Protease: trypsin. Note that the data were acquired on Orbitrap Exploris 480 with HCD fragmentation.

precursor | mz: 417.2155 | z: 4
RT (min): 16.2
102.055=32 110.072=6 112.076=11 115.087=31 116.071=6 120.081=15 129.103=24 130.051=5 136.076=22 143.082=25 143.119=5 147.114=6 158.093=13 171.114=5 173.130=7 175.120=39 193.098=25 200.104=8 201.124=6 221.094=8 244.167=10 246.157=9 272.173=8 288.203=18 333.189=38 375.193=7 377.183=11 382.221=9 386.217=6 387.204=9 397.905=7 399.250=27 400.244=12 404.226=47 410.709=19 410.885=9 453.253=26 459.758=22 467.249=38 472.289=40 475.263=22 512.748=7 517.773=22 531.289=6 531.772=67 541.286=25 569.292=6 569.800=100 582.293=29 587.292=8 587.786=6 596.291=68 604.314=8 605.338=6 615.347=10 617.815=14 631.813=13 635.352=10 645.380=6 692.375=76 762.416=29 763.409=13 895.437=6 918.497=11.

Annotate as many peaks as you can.
102.055 (immonium E), 136.076 (immonium Y), 158.093 (y1-17), 175.120 (y1), 246.157 (y2), 333.189 (y3), 375.193 (b6^2+), 386.217 (y4-18), 387.204 (y4-17), 404.226 (y4), 410.709 (b7^2+), 467.249 (b8^2+), 475.263 (y5), 531.772 (b9^2+), 587.292 (b10-18^2+), 587.786 (b10-17^2+), 596.291 (b10^2+), 604.314 (y6), 631.813 (b11^2+)

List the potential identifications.
  RYSGREALEEAASAR - 0.99

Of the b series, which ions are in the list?
b6, b7, b8, b9, b10 and b11.

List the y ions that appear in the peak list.
y1, y2, y3, y4, y5 and y6.

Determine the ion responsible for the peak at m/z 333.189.
Peak at m/z 333.189, assigned y3: the last 3 residues (SAR), charge 1+.

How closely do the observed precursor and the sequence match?
Since the calculated m/z is 417.2130, the error works out to +5.9 ppm.